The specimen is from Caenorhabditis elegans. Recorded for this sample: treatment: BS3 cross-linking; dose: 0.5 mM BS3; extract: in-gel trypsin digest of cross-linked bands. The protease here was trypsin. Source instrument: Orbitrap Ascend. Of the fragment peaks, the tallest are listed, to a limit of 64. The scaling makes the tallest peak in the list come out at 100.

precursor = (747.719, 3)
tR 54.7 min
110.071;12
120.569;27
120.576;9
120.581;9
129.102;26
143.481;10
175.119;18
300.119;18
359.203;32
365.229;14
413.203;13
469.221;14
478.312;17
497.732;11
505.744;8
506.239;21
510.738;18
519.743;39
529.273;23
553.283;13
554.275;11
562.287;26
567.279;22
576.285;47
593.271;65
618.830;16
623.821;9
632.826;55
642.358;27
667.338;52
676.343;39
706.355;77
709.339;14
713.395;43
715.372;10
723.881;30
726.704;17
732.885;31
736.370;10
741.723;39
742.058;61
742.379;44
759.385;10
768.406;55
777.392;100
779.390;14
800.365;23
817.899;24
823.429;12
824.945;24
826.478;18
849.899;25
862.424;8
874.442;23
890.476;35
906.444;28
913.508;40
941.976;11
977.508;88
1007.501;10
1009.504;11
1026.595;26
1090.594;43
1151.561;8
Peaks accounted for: 175.119 [y1]; 359.203 [y3]; 506.239 [y4]; 593.271 [y5]; 706.355 [y6]; 777.392 [y7]; 890.476 [y8]; 977.508 [y9]; 1090.594 [y10]; 1007.501 [y18²⁺]; 365.229 [b3]; 478.312 [b4]; 800.365 [b7]; 469.221 [b8²⁺]; 519.743 [b9²⁺]; 1151.561 [b10]; 576.285 [b10²⁺]; 632.826 [b11²⁺]; 676.343 [b12²⁺]; 732.885 [b13²⁺]; 768.406 [b14²⁺]; 824.945 [b15²⁺]; 941.976 [b17²⁺]; 529.273 [y5-CH4SO]; 642.358 [y6-CH4SO]; 713.395 [y7-CH4SO]; 759.385 [y7-H2O]; 826.478 [y8-CH4SO]; 913.508 [y9-CH4SO]; 1026.595 [y10-CH4SO]; 510.738 [b9-H2O²⁺]; 567.279 [b10-H2O²⁺]; 623.821 [b11-H2O²⁺]; 667.338 [b12-H2O²⁺]; 723.881 [b13-H2O²⁺]; 741.723 [precursor-H2O³⁺]; 110.071 [imm. H]; 742.058 [precursor-H2O³⁺ M+1]
Top hit: KVHINGC[Trioxidation]HTLLSLALSM[Oxidation]PSR
Confidence: strong
Competing matches: none close
Modified residues: trioxidation on C7 and oxidation on M17 | Chemical formula: C94H161N29O30S2 | Calculated mass: 2240.1406 Da | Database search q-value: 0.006 | Organism: Caenorhabditis elegans | Order not shown by the fragments: K1-V2, N5-C7, P18-S19